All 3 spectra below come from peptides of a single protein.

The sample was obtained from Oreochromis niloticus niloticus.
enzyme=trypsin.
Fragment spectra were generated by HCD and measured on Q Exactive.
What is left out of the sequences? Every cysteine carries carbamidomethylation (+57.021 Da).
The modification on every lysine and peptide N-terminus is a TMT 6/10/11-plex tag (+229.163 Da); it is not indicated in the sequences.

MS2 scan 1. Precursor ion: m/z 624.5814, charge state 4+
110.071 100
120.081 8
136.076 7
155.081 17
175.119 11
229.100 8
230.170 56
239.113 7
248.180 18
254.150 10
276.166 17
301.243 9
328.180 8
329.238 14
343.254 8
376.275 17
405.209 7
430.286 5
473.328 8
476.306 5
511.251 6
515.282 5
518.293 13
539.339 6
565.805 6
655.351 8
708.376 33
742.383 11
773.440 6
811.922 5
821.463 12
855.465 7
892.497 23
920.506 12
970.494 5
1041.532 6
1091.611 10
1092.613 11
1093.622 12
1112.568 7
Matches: {"SLYDIAHTPGVAADLSHIETR": 0.99}
Fragment assignments:
175.119 → y1
276.166 → y2
405.209 → y3
518.293 → y4
655.351 → y5
328.180 → y5++
742.383 → y6
855.465 → y7
970.494 → y8
1041.532 → y9
1112.568 → y10
430.286 → b2
708.376 → b4
821.463 → b5
892.497 → b6
515.282 → b7++
565.805 → b8++
811.922 → b14-H2O++
155.081 → PG internal
239.113 → HT internal
254.150 → PGV internal
511.251 → PGVAAD internal
110.071 → imm(H)
136.076 → imm(Y)
230.170 → whole tag

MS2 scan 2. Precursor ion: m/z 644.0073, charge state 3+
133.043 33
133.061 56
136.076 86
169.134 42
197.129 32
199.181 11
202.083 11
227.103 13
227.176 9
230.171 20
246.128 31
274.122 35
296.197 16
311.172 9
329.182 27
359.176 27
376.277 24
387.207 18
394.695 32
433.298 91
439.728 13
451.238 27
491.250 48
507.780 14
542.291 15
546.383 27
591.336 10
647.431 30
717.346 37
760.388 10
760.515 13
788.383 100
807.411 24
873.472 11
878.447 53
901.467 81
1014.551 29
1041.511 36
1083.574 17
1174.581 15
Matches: {"TCPEALICIISNPVN": 0.99}
Fragment assignments:
133.061 → y1
329.182 → y3
491.250 → b2
717.346 → b4
788.383 → b5
901.467 → b6
1014.551 → b7
1174.581 → b8
311.172 → y3-H2O
760.388 → a5
873.472 → a6
387.207 → LIC internal
133.043 → imm(C(cam))
230.171 → whole tag

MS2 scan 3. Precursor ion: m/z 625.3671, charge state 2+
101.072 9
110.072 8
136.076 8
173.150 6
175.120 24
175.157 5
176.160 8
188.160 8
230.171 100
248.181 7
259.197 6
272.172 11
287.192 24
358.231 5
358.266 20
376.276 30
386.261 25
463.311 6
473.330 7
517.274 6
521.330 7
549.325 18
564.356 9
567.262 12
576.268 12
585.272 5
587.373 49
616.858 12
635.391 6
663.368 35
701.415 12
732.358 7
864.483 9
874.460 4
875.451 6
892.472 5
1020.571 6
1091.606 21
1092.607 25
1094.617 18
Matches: {"GVYNPNK": 0.90}
Fragment assignments:
376.276 → y1
587.373 → y3
701.415 → y4
864.483 → y5
287.192 → b1
386.261 → b2
549.325 → b3
663.368 → b4
874.460 → b6
259.197 → a1
358.266 → a2
521.330 → a3
616.858 → precursor-NH3++
136.076 → imm(Y)
230.171 → whole tag

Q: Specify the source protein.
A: Malate dehydrogenase (MDH2, I3KY60).

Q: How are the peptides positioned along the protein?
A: SLYDIAHTPGVAADLSHIETR (53-73), TCPEALICIISNPVN (130-144), GVYNPNK (158-164).

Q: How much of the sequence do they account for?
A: 43 of its 331 residues (13%).